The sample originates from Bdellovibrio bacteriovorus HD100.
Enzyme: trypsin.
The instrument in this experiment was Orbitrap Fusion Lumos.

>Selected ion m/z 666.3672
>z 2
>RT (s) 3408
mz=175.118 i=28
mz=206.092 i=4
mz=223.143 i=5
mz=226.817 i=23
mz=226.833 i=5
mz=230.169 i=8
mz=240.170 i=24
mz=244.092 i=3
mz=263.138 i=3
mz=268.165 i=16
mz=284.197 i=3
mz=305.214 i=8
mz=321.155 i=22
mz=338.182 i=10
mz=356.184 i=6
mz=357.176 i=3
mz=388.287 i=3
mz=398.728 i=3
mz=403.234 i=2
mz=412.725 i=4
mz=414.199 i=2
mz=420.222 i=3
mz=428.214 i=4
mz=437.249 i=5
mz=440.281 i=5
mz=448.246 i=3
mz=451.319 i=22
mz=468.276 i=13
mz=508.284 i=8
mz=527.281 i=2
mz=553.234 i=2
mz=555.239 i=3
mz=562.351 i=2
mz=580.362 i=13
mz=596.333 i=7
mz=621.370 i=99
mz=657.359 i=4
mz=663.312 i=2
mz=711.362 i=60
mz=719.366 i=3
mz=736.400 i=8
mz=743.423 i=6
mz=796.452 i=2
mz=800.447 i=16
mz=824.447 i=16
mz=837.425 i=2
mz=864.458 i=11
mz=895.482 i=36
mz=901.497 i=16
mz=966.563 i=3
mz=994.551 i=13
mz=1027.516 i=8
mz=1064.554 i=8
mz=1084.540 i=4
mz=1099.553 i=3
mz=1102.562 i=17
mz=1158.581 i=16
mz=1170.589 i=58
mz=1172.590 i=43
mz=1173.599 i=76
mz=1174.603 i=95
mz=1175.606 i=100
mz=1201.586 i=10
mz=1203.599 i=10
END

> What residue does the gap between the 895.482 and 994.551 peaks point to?
The peaks are 99.069 apart, matching valine (V) with residue mass 99.068.

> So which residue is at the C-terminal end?
Arginine, written R.

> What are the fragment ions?
175.12 y(1) +R, 338.18 y(2) +Y, 437.25 y(3) +V, 508.28 y(4) +A, 621.37 y(5) +I, 736.40 y(6) +D, 864.46 y(7) +Q, 468.28 b(1) +(+304.21)-Y, 596.33 b(2) +Q, 711.36 b(3) +D, 824.45 b(4) +I, 895.48 b(5) +A, 994.55 b(6) +V, 321.16 y(2)-NH3, 420.22 y(3)-NH3, 719.37 y(6)-NH3, 440.28 a(1), 796.45 a(4), 657.36 parent-H2O²⁺, 284.20 internal-IAV, 357.18 internal-QDI, 428.21 internal-QDIA, 305.21 whole tag

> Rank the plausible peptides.
1. (+304.21)-YQDIAVYR [confident, 99%]

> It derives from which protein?
Adenosylhomocysteinase (ahcY, Q6MNC0), residues 406 to 413.

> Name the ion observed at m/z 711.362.
The peak at m/z 711.362 is b(3): the first 3 residues (YQD), charge 1+.

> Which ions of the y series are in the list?
y1, y2, y3, y4, y5, y6 and y7.